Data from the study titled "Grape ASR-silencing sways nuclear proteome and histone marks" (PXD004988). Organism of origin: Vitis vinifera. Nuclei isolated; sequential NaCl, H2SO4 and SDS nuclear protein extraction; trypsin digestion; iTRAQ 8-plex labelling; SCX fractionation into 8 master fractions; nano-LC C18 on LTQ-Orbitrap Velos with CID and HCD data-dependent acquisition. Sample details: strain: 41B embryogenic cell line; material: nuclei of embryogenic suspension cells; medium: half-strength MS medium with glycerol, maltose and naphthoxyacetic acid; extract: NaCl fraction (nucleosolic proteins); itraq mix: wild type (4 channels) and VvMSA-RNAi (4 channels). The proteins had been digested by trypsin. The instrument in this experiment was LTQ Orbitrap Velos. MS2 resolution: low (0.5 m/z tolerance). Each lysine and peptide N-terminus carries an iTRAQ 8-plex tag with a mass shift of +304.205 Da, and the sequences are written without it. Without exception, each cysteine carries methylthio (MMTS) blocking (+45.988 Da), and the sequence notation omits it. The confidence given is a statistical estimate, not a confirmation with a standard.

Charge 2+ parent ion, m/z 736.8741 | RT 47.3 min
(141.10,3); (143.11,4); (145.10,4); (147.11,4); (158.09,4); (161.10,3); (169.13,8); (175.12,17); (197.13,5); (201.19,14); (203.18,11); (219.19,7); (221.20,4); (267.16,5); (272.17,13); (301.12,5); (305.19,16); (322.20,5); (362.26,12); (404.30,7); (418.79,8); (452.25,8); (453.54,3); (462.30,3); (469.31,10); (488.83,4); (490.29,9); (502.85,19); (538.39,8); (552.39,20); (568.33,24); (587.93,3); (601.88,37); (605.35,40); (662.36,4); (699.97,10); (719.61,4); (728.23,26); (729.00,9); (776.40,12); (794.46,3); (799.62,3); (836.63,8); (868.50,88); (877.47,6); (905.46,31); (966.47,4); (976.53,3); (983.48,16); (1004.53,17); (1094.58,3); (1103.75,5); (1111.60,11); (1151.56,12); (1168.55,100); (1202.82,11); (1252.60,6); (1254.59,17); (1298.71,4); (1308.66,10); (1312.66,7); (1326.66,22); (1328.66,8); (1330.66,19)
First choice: GQDGNEVFFR
Confidence: confident
Modified residues: only the fixed ones; Molecular formula: C58[13C]7H97N18[15N]O20; Share of listed intensity explained: 47%; Cleavages seen: 9 of 9; Precursor neutral mass: 1471.734 Da; Stretches of unproven order: none
Fragment ions:
  175.12 y_1
  322.20 y_2
  469.31 y_3
  568.33 y_4
  868.50 y_7
  983.48 y_8
  1111.60 y_9
  362.26 b_1
  490.29 b_2
  605.35 b_3
  662.36 b_4
  776.40 b_5
  905.46 b_6
  1004.53 b_7
  1151.56 b_8
  1298.71 b_9
  158.09 y_1-17
  305.19 y_2-17
  452.25 y_3-17
  794.46 y_6-17
  966.47 y_8-17
  1094.58 y_9-17
  462.30 a_2
  877.47 a_6
  976.53 a_7
  728.23 precursor-18(2+)